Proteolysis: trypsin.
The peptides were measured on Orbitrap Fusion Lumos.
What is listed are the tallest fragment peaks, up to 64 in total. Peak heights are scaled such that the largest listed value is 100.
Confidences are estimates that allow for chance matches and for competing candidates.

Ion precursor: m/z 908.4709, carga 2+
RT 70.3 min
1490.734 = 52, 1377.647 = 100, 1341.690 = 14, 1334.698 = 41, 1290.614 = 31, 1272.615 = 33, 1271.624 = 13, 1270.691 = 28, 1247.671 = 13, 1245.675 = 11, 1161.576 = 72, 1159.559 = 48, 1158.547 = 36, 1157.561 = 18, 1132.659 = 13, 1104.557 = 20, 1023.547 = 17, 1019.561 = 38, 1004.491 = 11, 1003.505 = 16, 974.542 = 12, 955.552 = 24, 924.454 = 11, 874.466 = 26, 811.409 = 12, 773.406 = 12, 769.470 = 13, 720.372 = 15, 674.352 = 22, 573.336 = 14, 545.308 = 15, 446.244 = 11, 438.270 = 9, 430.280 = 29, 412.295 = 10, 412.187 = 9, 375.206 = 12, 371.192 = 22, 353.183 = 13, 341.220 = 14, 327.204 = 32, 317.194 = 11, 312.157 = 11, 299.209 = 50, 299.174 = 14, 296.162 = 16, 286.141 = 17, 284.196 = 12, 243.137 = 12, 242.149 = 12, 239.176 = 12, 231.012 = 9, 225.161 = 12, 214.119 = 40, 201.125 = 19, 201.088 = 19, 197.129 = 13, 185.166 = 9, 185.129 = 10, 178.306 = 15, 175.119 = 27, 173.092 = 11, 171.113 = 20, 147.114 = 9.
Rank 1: GVGIISDGNETVEDIAAR (0.90)
Molecular formula: C75H126N22O30
Monoisotopic mass: 1814.9010 Da
Precursor error: +14.4 ppm
Explained intensity: 26%
Measured neutral mass: 1814.927 Da
Stretches of unproven order: G1-G3, I5-N9
Fragment annotation:
1490.734 = 52 "?", 1377.647 = 100 "?", 1341.690 = 14 "?", 1334.698 = 41 "?", 1290.614 = 31 "?", 1272.615 = 33 "?", 1271.624 = 13 "b13", 1270.691 = 28 "?", 1247.671 = 13 "?", 1245.675 = 11 "?", 1161.576 = 72 "?", 1159.559 = 48 "?", 1158.547 = 36 "?", 1157.561 = 18 "y11-NH3", 1132.659 = 13 "?", 1104.557 = 20 "?", 1023.547 = 17 "?", 1019.561 = 38 "?", 1004.491 = 11 "?", 1003.505 = 16 "y9", 974.542 = 12 "?", 955.552 = 24 "?", 924.454 = 11 "b10-H2O", 874.466 = 26 "y8", 811.409 = 12 "?", 773.406 = 12 "y7", 769.470 = 13 "?", 720.372 = 15 "?", 674.352 = 22 "y6", 573.336 = 14 "?", 545.308 = 15 "y5", 446.244 = 11 "?", 438.270 = 9 "?", 430.280 = 29 "y4", 412.295 = 10 "?", 412.187 = 9 "?", 375.206 = 12 "?", 371.192 = 22 "DIAA internal", 353.183 = 13 "?", 341.220 = 14 "?", 327.204 = 32 "b4", 317.194 = 11 "y3", 312.157 = 11 "?", 299.209 = 50 "a4", 299.174 = 14 "?", 296.162 = 16 "?", 286.141 = 17 "?", 284.196 = 12 "GII internal", 243.137 = 12 "?", 242.149 = 12 "?", 239.176 = 12 "?", 231.012 = 9 "?", 225.161 = 12 "?", 214.119 = 40 "b3", 201.125 = 19 "?", 201.088 = 19 "?", 197.129 = 13 "?", 185.166 = 9 "?", 185.129 = 10 "?", 178.306 = 15 "?", 175.119 = 27 "y1", 173.092 = 11 "?", 171.113 = 20 "?", 147.114 = 9 "?".